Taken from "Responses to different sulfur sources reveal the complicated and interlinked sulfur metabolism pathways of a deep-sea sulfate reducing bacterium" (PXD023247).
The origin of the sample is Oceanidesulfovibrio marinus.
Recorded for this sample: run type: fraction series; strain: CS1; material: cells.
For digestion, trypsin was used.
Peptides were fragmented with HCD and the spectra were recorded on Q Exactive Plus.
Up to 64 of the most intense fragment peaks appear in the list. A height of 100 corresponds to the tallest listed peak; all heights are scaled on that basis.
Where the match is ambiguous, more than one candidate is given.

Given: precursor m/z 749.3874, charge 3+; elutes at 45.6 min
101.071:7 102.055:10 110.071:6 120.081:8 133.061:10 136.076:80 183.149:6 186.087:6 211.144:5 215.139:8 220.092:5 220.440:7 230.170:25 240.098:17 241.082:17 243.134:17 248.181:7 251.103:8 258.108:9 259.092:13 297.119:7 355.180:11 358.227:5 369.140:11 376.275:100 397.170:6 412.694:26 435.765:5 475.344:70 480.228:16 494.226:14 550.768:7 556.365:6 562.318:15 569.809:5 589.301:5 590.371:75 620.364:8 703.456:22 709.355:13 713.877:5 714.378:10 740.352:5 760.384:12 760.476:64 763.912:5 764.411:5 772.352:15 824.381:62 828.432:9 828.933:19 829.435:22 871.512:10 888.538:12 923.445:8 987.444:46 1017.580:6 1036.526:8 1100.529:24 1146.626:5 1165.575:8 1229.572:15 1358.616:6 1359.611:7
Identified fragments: 376.275 -> y1, 475.344 -> y2, 590.371 -> y3, 703.456 -> y4, 760.476 -> y5, 888.538 -> y6, 1017.580 -> y7, 1146.626 -> y8, 358.227 -> b1, 562.318 -> b3, 709.355 -> b4, 824.381 -> b5, 987.444 -> b6, 1100.529 -> b7, 1229.572 -> b8, 1358.616 -> b9, 871.512 -> y6-17, 435.765 -> y6-18(2+), 760.384 -> b5-64, 923.445 -> b6-64, 1036.526 -> b7-64, 1165.575 -> b8-64, 186.087 -> QG internal, 215.139 -> LE-28 internal, 240.098 -> EQ-18 internal, 241.082 -> EE-18 internal, 243.134 -> LE internal, 258.108 -> EQ internal, 259.092 -> EE internal, 101.071 -> imm Q, 102.055 -> imm E, 120.081 -> imm F, 136.076 -> imm Y, 230.170 -> tag ion, 1359.611 -> b9 13C
Leading candidate: (+229.16)-QGFM(+15.99)DYLEEQGLDVK(+229.16) - high
Mods: a TMT 6/10/11-plex tag on the N-terminus, oxidation on M4 and a TMT 6/10/11-plex tag on K15; Mass error: +2.7 ppm; Measured neutral mass: 2245.140 Da